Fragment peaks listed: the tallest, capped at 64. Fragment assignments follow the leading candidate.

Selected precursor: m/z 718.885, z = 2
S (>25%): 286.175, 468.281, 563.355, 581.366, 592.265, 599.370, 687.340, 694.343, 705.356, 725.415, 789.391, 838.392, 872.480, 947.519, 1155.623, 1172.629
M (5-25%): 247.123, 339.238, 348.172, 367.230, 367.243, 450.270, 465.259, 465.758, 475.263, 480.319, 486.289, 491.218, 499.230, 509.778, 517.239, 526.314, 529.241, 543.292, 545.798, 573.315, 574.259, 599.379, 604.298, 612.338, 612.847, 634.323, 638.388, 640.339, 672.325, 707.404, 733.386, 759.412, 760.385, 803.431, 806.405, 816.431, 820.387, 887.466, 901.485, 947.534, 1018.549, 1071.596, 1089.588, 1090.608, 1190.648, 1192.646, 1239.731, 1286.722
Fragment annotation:
  348.172 y3 +TID
  694.343 y7
  838.392 y9 +GS
  286.175 b3 +IAT
  486.289 b5 +VT
  599.379 b6 +L
  947.519 b10
  1018.549 b11 +A
  1089.588 b12 +A
  1190.648 b13 +T
  820.387 y9-H2O
  367.230 b4-H2O
  468.281 b5-H2O
  581.366 b6-H2O
  638.388 b7-H2O
  725.415 b8-H2O
  872.480 b9-H2O
  1071.596 b12-H2O
  1172.629 b13-H2O
Candidate: IATVTLGSFGAATID
Probability correct: 99%
Chemical formula: C64H105N15O22
Matched intensity: 41%
Bonds covered: 8 of 14
Protein match: S-layer protein (rsaA, P35828)
Organism: Caulobacter vibrioides
Termini: one end was not made by the enzyme
Order not shown by the fragments: I1-T3, V4-T5, G7-S8, F9-G10, I14-D15

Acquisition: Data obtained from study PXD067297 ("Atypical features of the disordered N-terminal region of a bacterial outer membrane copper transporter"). Sample species: Caulobacter vibrioides NA1000. The sample: strain: NA1000; medium: PYE. Digestion of the proteins employed trypsin. The mass spectrometer used for acquisition was timsTOF Pro.